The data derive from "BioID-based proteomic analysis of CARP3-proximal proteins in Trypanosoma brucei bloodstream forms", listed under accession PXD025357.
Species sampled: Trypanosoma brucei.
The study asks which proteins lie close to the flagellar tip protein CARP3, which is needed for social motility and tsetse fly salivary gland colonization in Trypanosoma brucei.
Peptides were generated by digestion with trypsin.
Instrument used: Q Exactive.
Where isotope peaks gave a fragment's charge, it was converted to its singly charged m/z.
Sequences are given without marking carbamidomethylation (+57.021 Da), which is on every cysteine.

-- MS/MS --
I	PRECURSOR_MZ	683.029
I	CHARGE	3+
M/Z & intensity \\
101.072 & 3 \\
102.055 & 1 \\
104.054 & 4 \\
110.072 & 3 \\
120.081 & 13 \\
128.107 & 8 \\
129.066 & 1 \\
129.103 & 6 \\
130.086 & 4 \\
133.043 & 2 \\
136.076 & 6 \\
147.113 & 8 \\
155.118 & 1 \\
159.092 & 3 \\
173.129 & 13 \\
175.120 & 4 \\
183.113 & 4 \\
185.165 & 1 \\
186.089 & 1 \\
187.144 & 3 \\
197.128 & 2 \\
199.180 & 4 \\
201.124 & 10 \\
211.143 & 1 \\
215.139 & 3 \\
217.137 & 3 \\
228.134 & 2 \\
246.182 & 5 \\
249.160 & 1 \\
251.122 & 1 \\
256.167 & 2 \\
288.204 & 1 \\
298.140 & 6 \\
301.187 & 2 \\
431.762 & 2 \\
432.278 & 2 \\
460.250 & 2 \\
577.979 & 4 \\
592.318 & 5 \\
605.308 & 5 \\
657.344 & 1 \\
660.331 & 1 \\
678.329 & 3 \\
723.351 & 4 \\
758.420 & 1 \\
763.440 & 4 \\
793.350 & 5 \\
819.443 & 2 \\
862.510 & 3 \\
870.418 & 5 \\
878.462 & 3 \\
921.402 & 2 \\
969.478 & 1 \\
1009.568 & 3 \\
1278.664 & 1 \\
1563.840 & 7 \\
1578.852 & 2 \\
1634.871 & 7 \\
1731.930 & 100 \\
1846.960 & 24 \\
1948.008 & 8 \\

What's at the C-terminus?
Lysine, written K.

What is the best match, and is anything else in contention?
VTDPAVRPLEVFMCSVVK
Estimated probability: 99%
Close rivals: none in contention

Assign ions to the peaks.
y1: 147.113
y2: 246.182
y3(2+): 173.129
y4: 432.278
y5: 592.318
y6: 723.351
y7: 870.418
y8: 969.478
y13: 1563.840
y14: 1634.871
y15: 1731.930
y15(3+): 577.979
y16: 1846.960
y17: 1948.008
b2: 201.124
y1-H2O: 129.103
y1-NH3: 130.086
b2-H2O: 183.113
b3-H2O: 298.140
b8-NH3: 819.443
internal PL: 211.143
immonium E: 102.055
immonium M: 104.054
immonium F: 120.081
immonium C(cam): 133.043